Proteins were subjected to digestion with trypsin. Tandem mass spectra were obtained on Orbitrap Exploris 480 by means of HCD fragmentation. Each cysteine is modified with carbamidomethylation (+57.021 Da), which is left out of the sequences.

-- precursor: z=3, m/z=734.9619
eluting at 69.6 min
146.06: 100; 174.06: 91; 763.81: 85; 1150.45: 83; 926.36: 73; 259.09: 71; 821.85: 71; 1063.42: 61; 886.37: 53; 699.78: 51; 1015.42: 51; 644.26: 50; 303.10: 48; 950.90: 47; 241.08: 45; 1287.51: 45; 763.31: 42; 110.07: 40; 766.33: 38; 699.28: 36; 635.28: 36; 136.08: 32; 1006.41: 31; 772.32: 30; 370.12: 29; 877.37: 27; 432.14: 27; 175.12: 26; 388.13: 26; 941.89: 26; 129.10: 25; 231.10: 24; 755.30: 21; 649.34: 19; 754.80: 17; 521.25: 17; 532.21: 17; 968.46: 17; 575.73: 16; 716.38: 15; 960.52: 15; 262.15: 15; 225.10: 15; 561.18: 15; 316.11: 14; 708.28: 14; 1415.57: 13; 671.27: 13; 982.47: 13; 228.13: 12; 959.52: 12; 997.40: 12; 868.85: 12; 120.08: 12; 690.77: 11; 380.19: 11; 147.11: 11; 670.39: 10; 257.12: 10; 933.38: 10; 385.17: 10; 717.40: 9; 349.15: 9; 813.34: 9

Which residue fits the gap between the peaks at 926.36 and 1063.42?
The peaks are 137.06 apart, matching histidine (H) with residue mass 137.06.

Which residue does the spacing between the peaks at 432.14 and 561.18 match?
A residue mass of 129.04, that of glutamate (E), matches the observed gap of 129.04.

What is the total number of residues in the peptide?
Number of residues: 17.

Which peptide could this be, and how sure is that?
[Acetyl]-MEEEVQQHSHCMNCVSR (almost certain)

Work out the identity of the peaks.
146.06,a1
174.06,b1
763.81,y12-NH3++
1150.45,y9
926.36,y7
259.09,EE internal
821.85,y13++
1063.42,y8
886.37,y14++
699.78,y11-NH3++
1015.42,y16++
644.26,y10++
303.10,b2
950.90,y15++
241.08,EE-H2O internal
1287.51,y10
763.31,y12-H2O++
110.07,immonium H
766.33,y6
699.28,y11-H2O++
635.28,y5
1006.41,y16-H2O++
772.32,y12++
370.12,EEE-H2O internal
877.37,y14-H2O++
432.14,b3
175.12,y1
388.13,EEE internal
941.89,y15-H2O++
231.10,EE-CO internal
521.25,y4
532.21,y8++
575.73,y9++
262.15,y2
225.10,HS internal
561.18,b4
708.28,y11++
1415.57,y11
228.13,VQ internal
257.12,QQ internal
813.34,y13-NH3++

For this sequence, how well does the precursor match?
m/z (calc) = 734.9643; error = -3.3 ppm.

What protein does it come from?
F-box only protein 30 (Fbxo30, Q8BJL1), residues 1 to 17.

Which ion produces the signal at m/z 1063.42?
m/z 1063.42 = y8; the last 8 residues (HCMNCVSR), charge 1+.

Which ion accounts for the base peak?
m/z 146.06 represents a1, namely the first residue (M), charge 1+, minus CO.